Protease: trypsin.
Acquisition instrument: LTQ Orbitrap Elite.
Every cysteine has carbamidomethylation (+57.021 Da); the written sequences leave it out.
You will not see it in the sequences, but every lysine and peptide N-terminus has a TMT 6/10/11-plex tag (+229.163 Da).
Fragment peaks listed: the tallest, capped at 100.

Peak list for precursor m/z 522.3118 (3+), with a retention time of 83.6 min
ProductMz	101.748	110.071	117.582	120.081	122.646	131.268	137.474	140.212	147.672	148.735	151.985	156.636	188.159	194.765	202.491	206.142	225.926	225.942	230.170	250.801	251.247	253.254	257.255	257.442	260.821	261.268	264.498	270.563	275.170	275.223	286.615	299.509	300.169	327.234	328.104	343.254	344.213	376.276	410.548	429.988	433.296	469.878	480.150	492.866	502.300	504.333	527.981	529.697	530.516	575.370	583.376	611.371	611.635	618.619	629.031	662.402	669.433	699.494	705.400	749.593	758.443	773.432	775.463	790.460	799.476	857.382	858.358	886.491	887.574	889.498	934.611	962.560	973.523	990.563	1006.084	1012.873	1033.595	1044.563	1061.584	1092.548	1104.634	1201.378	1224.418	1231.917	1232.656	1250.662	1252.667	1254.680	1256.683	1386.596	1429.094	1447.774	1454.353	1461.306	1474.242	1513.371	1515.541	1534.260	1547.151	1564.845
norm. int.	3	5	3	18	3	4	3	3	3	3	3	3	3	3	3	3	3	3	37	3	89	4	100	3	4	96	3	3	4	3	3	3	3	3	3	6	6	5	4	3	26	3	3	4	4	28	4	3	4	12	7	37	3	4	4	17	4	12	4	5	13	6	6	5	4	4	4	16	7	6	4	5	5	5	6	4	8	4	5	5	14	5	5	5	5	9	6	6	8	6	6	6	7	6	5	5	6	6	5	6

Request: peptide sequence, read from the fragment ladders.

Charge 3+ and m/z 522.3118 put the neutral mass of the precursor at 1563.914 Da.

y ladder, starting at 19.018 for water plus a proton, read from the C-terminus:
y1 376.276: +357.258 = K(+229.16)
y2 433.296: +57.020 = G
y3 504.333: +71.037 = A
y4 575.370: +71.037 = A
y5 662.402: +87.032 = S
y6 790.460: +128.058 = Q
End of the y ladder to MH+: 774.46 = a gap, left open

In the b series, reading runs from the N-terminus and begins at a proton (1.007):
b1 343.254: +342.247 = L/I with the terminal +229.16
b? 775.463: +432.209 = a gap, left open
b? 990.563: +215.100 = perhaps N + T, or Q + S (order unknown)
b? 1061.584: +71.021 = A
From the last b ion to the whole peptide (MH+ - H2O): 485.33 = perhaps K(+229.16) + Q (order unknown)

These singly charged ions give only part of the sequence: L<gap 432.209>QSAAGK. L stands for leucine or isoleucine, which have the same mass.

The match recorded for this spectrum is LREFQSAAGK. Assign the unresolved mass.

REF accounts for the 432.209 gap (calc. 432.212).
The peptide's calculated mass is 1563.914 Da.

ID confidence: 99%
Assigned peaks: 120.081 -> imm F, 230.170 -> intact tag, 343.254 -> b1, 376.276 -> y1, 433.296 -> y2, 504.333 -> y3, 575.370 -> y4, 611.371 -> b3-NH3, 662.402 -> y5, 758.443 -> b4-NH3, 773.432 -> y6-NH3, 775.463 -> b4, 790.460 -> y6, 886.491 -> b5-NH3, 962.560 -> a6, 973.523 -> b6-NH3, 990.563 -> b6, 1033.595 -> a7, 1044.563 -> b7-NH3, 1061.584 -> b7